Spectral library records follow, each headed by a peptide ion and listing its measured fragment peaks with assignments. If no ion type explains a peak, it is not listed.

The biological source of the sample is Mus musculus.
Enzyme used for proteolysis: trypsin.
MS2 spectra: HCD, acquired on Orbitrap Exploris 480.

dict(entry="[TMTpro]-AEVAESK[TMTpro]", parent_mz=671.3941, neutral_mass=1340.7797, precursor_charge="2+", mz=[305.213, 348.255, 376.249, 451.317, 477.299, 505.292, 538.350, 576.365, 604.361, 667.391, 675.397, 738.428, 804.440, 837.498, 891.472, 966.539], intensity=[237, 199, 425, 275, 185, 1000, 662, 195, 815, 399, 666, 623, 573, 190, 223, 298], label=["cleaved tag", "a1", "b1", "y1", "a2", "b2", "y2", "a3", "b3", "y3", "b4", "y4", "b5", "y5", "b6", "y6"])
How sure: very high

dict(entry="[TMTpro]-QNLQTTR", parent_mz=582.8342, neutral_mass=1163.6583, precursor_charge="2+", mz=[158.092, 175.118, 259.139, 276.166, 305.213, 360.186, 377.212, 405.277, 433.271, 488.244, 547.313, 573.828, 618.355, 632.402, 660.395, 715.369, 732.396, 788.455, 889.499], intensity=[100, 888, 151, 125, 203, 170, 174, 146, 411, 128, 1000, 156, 118, 156, 482, 204, 346, 273, 89], label=["y1-NH3", "y1", "y2-NH3", "y2", "cleaved tag", "y3-NH3", "y3", "a1", "b1", "y4-NH3", "b2", "precursor-H2O 2+", "y5", "a3", "b3", "y6-NH3", "y6", "b4", "b5"])
How sure: very high

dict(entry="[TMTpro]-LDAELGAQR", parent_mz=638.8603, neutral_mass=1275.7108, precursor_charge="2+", mz=[158.092, 175.118, 200.102, 257.124, 286.150, 300.153, 303.176, 305.213, 316.113, 357.186, 370.207, 371.191, 374.213, 390.302, 414.207, 418.296, 429.196, 431.234, 527.291, 533.323, 544.317, 604.360, 629.856, 673.359, 705.408, 727.369, 733.402, 744.396, 818.494, 842.398, 846.486, 859.422, 903.507, 946.551, 974.543], intensity=[59, 455, 49, 38, 123, 22, 51, 42, 42, 42, 24, 23, 39, 44, 63, 85, 23, 85, 75, 216, 423, 122, 24, 54, 42, 30, 435, 1000, 21, 50, 103, 186, 146, 22, 81], label=["y1-NH3", "y1", "int. AQ", "int. GAQ", "y2-NH3", "int. ELG", "y2", "cleaved tag", "int. DAE", "y3-NH3", "int. LGAQ", "int. AELG", "y3", "a1", "y4-NH3", "b1", "int. DAEL", "y4", "y5-NH3", "b2", "y5", "b3", "precursor-H2O 2+", "y6", "a4", "y7-NH3", "b4", "y7", "a5", "y8-NH3", "b5", "y8", "b6", "a7", "b7"])
How sure: very high